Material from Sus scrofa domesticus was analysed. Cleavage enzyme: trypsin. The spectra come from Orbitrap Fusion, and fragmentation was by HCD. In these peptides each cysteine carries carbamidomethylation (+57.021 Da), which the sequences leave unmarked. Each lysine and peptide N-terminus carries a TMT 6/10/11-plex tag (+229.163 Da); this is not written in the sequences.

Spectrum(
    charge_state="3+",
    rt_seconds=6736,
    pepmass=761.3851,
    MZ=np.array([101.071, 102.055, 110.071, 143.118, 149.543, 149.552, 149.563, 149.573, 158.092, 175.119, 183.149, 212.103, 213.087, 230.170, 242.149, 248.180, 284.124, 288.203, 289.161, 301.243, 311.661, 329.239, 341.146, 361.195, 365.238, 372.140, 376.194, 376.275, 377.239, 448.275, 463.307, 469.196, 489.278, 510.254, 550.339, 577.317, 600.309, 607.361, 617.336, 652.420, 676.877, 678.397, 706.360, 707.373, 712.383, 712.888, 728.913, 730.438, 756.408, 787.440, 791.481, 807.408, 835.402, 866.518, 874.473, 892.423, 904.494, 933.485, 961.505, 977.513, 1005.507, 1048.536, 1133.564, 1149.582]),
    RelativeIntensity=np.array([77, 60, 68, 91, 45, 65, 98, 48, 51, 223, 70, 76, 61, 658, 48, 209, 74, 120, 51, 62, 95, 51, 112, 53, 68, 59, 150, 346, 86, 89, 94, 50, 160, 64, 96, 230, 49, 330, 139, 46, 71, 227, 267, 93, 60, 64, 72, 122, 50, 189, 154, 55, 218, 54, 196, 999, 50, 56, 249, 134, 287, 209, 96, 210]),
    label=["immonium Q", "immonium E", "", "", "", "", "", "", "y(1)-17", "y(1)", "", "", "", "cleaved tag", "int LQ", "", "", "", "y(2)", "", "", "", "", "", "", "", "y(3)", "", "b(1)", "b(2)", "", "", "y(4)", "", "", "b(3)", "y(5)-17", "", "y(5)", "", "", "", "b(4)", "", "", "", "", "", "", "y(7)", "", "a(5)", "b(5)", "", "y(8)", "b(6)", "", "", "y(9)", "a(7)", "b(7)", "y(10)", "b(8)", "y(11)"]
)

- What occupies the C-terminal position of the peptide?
  It is arginine (R).

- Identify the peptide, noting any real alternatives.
  1) FAEEEGLQTSSSGLQLSNR (prob. 99%)

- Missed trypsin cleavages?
  It has none.

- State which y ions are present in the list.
  y1, y2, y3, y4, y5, y7, y8, y9, y10 and y11.

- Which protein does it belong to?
  Titin (A0A8D0P1X1), residues 3532 to 3550; number of other genes with the same peptide: 13.

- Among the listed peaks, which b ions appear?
  b1, b2, b3, b4, b5, b6, b7 and b8.